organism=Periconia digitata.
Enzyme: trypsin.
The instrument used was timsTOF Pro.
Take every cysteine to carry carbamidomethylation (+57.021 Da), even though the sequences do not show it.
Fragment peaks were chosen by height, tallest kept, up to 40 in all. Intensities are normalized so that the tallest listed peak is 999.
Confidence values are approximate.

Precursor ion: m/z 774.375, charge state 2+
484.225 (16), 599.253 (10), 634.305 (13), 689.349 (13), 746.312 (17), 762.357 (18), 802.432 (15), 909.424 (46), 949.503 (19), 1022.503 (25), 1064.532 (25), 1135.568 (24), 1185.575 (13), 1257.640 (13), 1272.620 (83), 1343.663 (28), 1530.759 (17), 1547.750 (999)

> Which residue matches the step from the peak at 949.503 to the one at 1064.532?
The residue matching the gap of 115.029 is aspartate (D), residue mass 115.027.

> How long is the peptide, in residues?
15 residues.

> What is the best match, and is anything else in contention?
GFAHADFIDVASAAR, probability 99%

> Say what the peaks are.
689.349 y7, 802.432 y8 +I, 949.503 y9 +F, 1064.532 y10 +D, 1135.568 y11 +A, 1272.620 y12 +H, 1343.663 y13 +A, 484.225 b5, 599.253 b6 +D, 746.312 b7 +F, 1547.750 precursor
Likely co-fragmented peptide: AYQYLFQAADTEK [z=2] - 762.357 y7, 909.424 y8, 1022.503 y9, 1185.575 y10